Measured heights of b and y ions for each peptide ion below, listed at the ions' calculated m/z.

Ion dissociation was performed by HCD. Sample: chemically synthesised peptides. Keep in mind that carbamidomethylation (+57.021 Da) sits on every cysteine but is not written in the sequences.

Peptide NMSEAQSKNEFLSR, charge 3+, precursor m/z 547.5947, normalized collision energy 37
175.12 30 y1
246.09 17 b2
262.15 30 y2
333.12 3 b3
375.24 33 y3
490.76 16 y8++
522.30 46 y4
554.79 5 y9++
590.31 41 y10++
651.35 45 y5
654.83 11 y11++
698.35 46 y12++
763.87 8 y13++
765.39 100 y6
893.48 41 y7
980.52 91 y8
1108.57 19 y9
1179.61 13 y10

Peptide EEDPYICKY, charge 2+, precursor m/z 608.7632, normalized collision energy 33
182.08 14 y1
259.09 13 b2
310.18 57 y2
374.12 5 b3
422.21 53 y6++
470.21 100 y3
479.72 3 y7++
583.29 45 y4
634.24 3 b5
746.35 31 y5
843.41 64 y6
958.43 13 y7

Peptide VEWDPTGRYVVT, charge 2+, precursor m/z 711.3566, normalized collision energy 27
120.07 7 y1
219.13 17 y2
229.12 44 b2
415.20 6 b3
446.75 21 y8++
471.23 2 b8++
530.22 17 b4
552.76 16 b9++
597.30 7 y10++
602.29 16 b10++
637.37 1 y5
651.83 7 b11++
694.39 4 y6
795.44 4 y7
892.49 100 y8
941.45 4 b8
1007.52 31 y9
1104.51 12 b9
1193.59 28 y10
1203.58 33 b10
1302.65 4 b11
1322.64 2 y11

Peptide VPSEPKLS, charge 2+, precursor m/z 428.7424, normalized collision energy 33
106.05 5 y1
197.13 12 b2
219.13 10 y2
284.16 2 b3
347.23 6 y3
379.21 100 y7++
413.20 3 b4
444.28 63 y4
573.32 8 y5
638.35 4 b6
660.36 36 y6
757.41 23 y7

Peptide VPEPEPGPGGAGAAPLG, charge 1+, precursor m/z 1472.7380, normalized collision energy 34
197.13 5 b2
286.18 17 y3
326.17 13 b3
552.27 14 b5
556.31 1 y7
613.33 1 y8
649.32 2 b6
706.34 8 b7
767.40 22 y10
824.43 6 y11
860.41 4 b9
917.44 5 b10
921.48 100 y12
988.47 9 b11
1045.49 3 b12
1116.53 12 b13
1147.57 20 y14
1187.57 17 b14
1373.67 6 y16

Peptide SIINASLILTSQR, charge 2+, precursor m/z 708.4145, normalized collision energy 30
175.12 19 y1
201.12 76 b2
303.18 7 y2
314.21 19 b3
390.21 25 y3
428.25 4 b4
491.26 42 y4
499.29 27 b5
586.32 13 b6
604.34 74 y5
717.43 74 y6
830.51 42 y7
917.54 100 y8
988.58 62 y9
1102.62 96 y10
1215.71 32 y11

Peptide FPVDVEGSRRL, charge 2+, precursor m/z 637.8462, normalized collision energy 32
132.10 5 y1
245.13 24 b2
288.20 6 y2
294.68 7 y5++
344.20 7 b3
408.74 100 y7++
459.22 18 b4
466.25 14 y8++
515.79 4 y9++
558.29 8 b5
564.31 64 y10++
572.30 21 b10++
588.36 16 y5
687.33 7 b6
717.40 6 y6
816.47 15 y7
931.50 11 y8
987.49 7 b9
1030.56 13 y9
1127.62 4 y10
1143.59 3 b10

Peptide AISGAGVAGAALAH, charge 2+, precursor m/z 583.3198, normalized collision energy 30
156.08 33 y1
185.13 60 b2
227.11 28 y2
272.16 13 b3
329.18 9 b4
340.20 17 y3
355.20 4 y8++
400.22 10 b5
411.24 16 y4
419.23 1 y10++
447.74 1 y11++
457.24 9 b6
482.27 12 y5
491.26 7 y12++
539.29 57 y6
556.31 8 b7
610.33 100 y7
627.35 4 b8
684.37 2 b9
709.40 16 y8
755.40 6 b10
766.42 59 y9
826.44 5 b11
837.46 12 y10
894.48 21 y11
981.51 60 y12